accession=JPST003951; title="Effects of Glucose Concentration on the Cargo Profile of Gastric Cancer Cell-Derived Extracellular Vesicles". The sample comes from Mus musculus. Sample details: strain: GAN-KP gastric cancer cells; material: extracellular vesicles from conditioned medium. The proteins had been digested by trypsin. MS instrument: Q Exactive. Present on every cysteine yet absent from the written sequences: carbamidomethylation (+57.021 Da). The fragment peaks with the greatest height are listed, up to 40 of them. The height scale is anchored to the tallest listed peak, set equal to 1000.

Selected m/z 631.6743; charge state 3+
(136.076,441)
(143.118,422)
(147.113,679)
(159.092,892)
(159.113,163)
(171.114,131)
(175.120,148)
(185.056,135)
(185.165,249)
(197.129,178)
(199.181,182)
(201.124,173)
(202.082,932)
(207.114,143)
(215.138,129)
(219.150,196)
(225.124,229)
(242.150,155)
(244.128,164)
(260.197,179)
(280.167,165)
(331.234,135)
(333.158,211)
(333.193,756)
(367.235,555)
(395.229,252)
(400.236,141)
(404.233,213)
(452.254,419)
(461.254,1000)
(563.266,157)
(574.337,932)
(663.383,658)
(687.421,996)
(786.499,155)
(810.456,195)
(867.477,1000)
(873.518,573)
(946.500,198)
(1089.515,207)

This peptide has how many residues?
It contains 17 residues.

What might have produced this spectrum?
SNMDKPSLFSVLLGAWK
P(correct): 99%

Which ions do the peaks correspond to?
147.113 y1, 333.193 y2, 404.233 y3, 461.254 y4, 574.337 y5, 687.421 y6, 786.499 y7, 873.518 y8, 202.082 b2, 185.056 b2-NH3, 1089.515 b10-H2O, 143.118 LG-CO internal, 171.114 LG internal, 201.124 SL internal, 242.150 LGA internal, 244.128 DK internal, 159.092 imm(W)

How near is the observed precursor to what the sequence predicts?
Referenced to the computed m/z of 631.6695, the error is +7.6 ppm.

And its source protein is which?
Brain-specific serine protease 4 (Prss22, Q9ER10), residues 94 to 110.

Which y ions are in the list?
y1, y2, y3, y4, y5, y6, y7 and y8.